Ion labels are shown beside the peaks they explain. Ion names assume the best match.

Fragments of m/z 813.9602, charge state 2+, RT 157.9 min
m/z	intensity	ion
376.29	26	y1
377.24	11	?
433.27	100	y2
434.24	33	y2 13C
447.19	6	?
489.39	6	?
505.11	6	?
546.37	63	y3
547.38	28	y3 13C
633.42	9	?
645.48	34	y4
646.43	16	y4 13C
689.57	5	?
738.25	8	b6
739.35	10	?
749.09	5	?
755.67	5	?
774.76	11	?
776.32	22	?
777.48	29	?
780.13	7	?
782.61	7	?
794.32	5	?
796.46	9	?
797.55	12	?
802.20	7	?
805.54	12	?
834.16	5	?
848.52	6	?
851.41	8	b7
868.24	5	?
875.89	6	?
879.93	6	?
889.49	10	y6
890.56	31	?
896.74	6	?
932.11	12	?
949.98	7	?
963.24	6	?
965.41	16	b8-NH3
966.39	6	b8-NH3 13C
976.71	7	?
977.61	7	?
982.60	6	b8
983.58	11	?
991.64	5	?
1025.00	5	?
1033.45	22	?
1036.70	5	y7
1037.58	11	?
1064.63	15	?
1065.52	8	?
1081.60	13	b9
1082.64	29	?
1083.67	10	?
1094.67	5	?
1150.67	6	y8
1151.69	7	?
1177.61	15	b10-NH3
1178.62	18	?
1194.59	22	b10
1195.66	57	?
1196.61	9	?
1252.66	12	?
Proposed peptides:
#1 LTDFNFLMVLGK(tmt): almost certain
Mods: a TMT 6/10/11-plex tag on K12; Elemental formula: C74[13C]4H124N15[15N]O19S; Precursor error: +0.3 ppm; Explained intensity: 45%; Cleavages seen: 8 of 11; Neutral mass: 1625.906 Da; Residues the ladder does not order: L1-F4

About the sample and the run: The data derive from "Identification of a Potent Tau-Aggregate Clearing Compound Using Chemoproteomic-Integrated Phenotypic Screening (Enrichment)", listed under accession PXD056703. The sample under study is from Homo sapiens. The sample: strain: SH-SY5Y; material: cell lysate; extract: streptavidin enrichment of probe-labelled proteins. Proteolytic enzyme: trypsin. The instrument was Orbitrap Fusion Lumos, and the fragmentation method was CID. Fragment m/z values are accurate only to about 0.5.